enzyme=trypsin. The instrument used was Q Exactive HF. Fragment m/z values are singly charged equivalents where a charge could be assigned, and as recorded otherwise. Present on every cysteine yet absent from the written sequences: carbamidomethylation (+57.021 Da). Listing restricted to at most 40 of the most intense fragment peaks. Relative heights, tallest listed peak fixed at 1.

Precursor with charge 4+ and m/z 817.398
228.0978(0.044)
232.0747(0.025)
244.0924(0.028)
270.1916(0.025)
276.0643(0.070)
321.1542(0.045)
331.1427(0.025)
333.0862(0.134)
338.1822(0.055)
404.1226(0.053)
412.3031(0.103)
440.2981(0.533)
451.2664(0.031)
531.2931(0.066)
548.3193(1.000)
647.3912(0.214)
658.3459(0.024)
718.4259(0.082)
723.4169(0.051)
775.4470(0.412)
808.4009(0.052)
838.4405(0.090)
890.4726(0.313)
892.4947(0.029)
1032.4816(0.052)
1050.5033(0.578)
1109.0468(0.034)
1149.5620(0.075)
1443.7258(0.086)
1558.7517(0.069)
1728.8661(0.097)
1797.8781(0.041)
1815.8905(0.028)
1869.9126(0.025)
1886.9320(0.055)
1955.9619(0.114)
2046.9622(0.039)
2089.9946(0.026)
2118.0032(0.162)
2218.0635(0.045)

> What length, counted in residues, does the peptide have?
Its length is 29 residues.

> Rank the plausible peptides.
RLGIPGEDKYWQN[+0.9840]GISACAVCDGAVPIYR
Posterior probability: 98%

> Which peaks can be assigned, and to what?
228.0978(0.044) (?)
232.0747(0.025) (int AC)
244.0924(0.028) (int QN[+0.9840])
270.1916(0.025) (b2)
276.0643(0.070) (int CD)
321.1542(0.045) (y2-NH3)
331.1427(0.025) (int CAV)
333.0862(0.134) (int CDG)
338.1822(0.055) (y2)
404.1226(0.053) (int CDGA)
412.3031(0.103) (a4)
440.2981(0.533) (b4)
451.2664(0.031) (y3)
531.2931(0.066) (y4-NH3)
548.3193(1.000) (y4)
647.3912(0.214) (y5)
658.3459(0.024) (b11++)
718.4259(0.082) (y6)
723.4169(0.051) (b7)
775.4470(0.412) (y7)
808.4009(0.052) (b14++)
838.4405(0.090) (b8)
890.4726(0.313) (y8)
892.4947(0.029) (?)
1032.4816(0.052) (y9-H2O)
1050.5033(0.578) (y9)
1109.0468(0.034) (b20++)
1149.5620(0.075) (y10)
1443.7258(0.086) (b12)
1558.7517(0.069) (b13)
1728.8661(0.097) (b15)
1797.8781(0.041) (b16-H2O)
1815.8905(0.028) (b16)
1869.9126(0.025) (b17-NH3)
1886.9320(0.055) (b17)
1955.9619(0.114) (?)
2046.9622(0.039) (b18)
2089.9946(0.026) (?)
2118.0032(0.162) (b19)
2218.0635(0.045) (?)